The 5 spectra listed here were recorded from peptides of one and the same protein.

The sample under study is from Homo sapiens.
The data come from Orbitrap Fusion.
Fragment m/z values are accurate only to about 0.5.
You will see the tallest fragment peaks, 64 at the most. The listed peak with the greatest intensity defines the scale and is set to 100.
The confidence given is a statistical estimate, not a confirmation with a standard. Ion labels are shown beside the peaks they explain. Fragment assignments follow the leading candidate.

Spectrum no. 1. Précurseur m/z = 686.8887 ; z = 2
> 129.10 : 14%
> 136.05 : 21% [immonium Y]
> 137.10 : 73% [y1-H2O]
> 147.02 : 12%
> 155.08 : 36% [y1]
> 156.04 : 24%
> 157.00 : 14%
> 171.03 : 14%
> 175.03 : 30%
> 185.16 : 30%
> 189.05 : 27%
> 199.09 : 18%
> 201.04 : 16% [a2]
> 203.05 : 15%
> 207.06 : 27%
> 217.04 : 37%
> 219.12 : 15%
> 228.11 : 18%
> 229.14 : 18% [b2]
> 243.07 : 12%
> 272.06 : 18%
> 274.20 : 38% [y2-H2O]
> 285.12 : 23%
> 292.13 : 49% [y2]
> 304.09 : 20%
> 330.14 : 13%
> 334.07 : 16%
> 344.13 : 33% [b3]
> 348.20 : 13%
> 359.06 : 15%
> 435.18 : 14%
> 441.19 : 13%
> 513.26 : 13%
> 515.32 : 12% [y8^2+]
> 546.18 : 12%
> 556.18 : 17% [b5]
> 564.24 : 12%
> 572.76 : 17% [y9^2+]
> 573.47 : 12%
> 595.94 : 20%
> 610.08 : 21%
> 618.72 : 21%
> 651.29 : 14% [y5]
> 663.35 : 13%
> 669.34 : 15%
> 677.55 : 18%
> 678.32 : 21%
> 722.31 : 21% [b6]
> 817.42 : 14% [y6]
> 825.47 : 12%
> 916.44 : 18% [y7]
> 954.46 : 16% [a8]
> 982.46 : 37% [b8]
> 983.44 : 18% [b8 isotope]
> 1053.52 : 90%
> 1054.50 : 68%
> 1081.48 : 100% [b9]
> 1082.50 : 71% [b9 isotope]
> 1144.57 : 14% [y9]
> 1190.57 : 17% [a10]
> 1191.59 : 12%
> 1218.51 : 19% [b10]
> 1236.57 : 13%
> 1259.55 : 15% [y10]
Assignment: LDDLVR[+10.0083]PYVHK[+8.0142] - 99%

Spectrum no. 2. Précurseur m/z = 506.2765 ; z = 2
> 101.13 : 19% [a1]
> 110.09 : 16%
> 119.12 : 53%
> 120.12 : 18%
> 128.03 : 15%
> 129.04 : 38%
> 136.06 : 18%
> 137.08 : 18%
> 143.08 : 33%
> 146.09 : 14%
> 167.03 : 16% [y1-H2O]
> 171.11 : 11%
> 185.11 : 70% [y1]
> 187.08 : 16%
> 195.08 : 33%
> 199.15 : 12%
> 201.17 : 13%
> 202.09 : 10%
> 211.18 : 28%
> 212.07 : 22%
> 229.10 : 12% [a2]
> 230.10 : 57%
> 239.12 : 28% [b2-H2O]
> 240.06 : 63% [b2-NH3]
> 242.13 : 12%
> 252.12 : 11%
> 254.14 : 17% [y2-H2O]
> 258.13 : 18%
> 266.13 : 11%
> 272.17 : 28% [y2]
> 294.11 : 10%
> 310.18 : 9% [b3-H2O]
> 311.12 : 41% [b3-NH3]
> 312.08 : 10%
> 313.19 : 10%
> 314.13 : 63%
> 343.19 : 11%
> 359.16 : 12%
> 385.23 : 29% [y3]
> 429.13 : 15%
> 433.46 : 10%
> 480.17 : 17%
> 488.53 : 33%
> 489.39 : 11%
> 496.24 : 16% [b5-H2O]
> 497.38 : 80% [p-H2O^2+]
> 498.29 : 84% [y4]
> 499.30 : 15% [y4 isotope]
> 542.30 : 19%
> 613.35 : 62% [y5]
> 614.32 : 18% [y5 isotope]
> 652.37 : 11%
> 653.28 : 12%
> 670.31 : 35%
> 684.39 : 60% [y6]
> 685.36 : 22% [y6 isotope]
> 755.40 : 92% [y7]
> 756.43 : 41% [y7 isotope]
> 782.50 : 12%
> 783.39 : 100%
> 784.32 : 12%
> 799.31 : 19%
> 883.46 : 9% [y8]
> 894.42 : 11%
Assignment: QQAADLISR[+10.0083] - 99%

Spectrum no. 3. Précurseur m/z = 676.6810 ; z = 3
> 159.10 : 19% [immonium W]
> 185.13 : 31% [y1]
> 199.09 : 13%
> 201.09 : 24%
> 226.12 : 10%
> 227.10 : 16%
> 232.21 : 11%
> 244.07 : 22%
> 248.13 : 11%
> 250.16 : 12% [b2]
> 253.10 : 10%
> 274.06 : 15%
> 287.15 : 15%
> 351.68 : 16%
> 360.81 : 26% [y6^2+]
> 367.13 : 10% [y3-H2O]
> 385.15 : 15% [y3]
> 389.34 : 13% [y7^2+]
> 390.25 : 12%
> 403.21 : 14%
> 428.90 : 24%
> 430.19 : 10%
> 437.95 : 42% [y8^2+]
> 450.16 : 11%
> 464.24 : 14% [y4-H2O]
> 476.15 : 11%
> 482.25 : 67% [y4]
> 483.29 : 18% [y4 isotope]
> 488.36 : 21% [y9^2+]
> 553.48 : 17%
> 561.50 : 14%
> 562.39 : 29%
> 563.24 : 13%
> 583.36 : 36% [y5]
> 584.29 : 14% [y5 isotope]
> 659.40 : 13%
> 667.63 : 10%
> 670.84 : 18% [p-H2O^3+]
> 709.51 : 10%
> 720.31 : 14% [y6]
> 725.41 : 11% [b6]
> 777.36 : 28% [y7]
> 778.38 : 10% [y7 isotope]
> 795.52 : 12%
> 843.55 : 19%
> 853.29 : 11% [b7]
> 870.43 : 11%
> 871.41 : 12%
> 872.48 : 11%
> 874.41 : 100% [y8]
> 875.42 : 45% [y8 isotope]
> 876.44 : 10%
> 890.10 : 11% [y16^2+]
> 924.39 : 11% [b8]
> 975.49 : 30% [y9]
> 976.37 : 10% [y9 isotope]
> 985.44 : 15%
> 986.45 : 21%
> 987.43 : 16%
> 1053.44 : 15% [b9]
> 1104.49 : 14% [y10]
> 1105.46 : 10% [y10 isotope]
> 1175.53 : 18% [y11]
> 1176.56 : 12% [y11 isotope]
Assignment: K[+8.0142]LSSWDQAETPGHTPSLR[+10.0083] - 99%

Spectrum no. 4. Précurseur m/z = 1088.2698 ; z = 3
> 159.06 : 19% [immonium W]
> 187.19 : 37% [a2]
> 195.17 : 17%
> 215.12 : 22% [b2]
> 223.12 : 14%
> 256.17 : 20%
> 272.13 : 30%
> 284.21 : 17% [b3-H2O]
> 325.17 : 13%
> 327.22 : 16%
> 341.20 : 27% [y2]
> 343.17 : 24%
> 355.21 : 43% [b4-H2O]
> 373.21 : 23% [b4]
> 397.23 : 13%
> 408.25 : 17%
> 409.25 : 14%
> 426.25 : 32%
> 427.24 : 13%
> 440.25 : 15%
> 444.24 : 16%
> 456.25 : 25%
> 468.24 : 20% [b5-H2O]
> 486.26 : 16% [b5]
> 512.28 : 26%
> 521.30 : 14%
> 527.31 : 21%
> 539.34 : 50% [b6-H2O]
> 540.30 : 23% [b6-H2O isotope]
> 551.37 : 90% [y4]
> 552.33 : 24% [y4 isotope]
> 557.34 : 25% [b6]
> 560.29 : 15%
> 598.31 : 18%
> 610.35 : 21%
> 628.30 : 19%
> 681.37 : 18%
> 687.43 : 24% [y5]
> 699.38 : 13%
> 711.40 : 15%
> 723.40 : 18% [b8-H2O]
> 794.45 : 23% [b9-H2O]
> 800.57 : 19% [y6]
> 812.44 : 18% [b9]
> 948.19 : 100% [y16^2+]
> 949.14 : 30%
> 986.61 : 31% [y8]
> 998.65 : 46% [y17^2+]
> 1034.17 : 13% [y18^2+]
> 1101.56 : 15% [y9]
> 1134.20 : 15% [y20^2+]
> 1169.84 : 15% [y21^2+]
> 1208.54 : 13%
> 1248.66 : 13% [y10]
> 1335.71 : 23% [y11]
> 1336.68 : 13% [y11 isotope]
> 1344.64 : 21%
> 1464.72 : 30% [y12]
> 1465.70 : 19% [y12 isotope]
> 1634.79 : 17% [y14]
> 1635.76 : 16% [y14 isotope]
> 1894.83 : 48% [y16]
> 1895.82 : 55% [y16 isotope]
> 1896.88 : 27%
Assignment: TISALAIAALAEAATPYGIESFDSVLK[+8.0142]PLWK[+8.0142] - 98%

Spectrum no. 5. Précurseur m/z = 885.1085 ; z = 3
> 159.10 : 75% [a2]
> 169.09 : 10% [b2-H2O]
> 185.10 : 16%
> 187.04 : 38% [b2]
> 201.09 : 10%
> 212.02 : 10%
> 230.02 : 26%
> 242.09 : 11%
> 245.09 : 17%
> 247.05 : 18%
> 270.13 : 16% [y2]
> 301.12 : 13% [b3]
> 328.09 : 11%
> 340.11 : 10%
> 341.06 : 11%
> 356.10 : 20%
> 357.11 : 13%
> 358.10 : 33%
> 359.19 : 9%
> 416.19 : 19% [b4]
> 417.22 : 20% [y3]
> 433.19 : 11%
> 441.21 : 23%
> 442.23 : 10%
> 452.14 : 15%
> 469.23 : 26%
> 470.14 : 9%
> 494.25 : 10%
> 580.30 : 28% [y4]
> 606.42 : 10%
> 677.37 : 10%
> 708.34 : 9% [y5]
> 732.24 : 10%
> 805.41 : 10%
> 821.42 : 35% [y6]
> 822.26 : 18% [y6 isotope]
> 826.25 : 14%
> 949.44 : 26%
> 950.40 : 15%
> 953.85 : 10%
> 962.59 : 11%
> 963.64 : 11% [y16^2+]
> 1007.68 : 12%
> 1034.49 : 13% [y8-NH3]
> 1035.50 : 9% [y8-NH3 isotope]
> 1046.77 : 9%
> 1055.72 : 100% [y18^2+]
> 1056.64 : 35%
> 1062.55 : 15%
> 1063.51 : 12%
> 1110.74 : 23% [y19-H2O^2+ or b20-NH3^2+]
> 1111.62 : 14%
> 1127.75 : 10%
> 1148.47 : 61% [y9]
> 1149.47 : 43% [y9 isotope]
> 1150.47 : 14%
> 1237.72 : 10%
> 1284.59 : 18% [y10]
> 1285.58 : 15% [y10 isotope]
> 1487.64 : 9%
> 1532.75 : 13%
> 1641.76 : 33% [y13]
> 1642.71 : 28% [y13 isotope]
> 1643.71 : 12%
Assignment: SVNDQPSGNLPFLK[+8.0142]PDDIQYFDK[+8.0142] - 99%

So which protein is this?
Splicing factor 3B subunit 1 (SF3B1, O75533).

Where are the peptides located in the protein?
KLSSWDQAETPGHTPSLR (214-231), SVNDQPSGNLPFLKPDDIQYFDK (455-477), LDDLVRPYVHK (563-573), TISALAIAALAEAATPYGIESFDSVLKPLWK (703-733), QQAADLISR (949-957).

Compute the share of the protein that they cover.
Covered residues: 92/1304 (7%).